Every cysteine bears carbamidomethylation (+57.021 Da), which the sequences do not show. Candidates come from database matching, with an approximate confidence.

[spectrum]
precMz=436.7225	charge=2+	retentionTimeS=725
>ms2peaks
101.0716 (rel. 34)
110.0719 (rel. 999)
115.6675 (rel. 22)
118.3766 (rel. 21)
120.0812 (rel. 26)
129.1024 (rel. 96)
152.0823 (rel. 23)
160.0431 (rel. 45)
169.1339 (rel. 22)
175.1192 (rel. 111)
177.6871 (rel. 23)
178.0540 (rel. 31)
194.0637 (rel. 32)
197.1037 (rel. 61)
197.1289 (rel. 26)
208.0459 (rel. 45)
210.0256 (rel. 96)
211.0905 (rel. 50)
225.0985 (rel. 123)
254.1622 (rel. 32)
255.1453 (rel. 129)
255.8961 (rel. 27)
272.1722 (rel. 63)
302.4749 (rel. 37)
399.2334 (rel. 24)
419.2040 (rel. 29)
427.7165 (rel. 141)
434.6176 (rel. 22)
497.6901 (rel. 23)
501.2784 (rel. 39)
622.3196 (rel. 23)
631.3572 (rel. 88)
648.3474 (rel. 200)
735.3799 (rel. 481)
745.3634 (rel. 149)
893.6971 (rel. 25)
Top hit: HSFTQPR
P(correct): 0.99
Modified residues: none | Molecular formula: C38H57N13O11 | Calculated mass: 871.4300 Da | Share of listed intensity explained: 71% | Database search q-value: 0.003 | Precursor neutral mass: 871.430 Da | Order not shown by the fragments: T4-Q5
Annotated peaks: 175.1192 (y(1)); 272.1722 (y(2)); 501.2784 (y(4)); 648.3474 (y(5)); 735.3799 (y(6)); 225.0985 (b(2)); 254.1622 (y(2)-H2O); 255.1453 (y(2)-NH3); 197.1037 (a(2)); 427.7165 (parent-H2O++); 101.0716 (immonium Q); 110.0719 (immonium H); 120.0812 (immonium F)

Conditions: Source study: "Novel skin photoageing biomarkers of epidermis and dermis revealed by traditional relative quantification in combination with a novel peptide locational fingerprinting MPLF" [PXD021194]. In terms of species, the sample is from Homo sapiens. Conditions of this sample: material: skin epidermis. Digestion was done with trypsin. Acquisition: HCD on Q Exactive.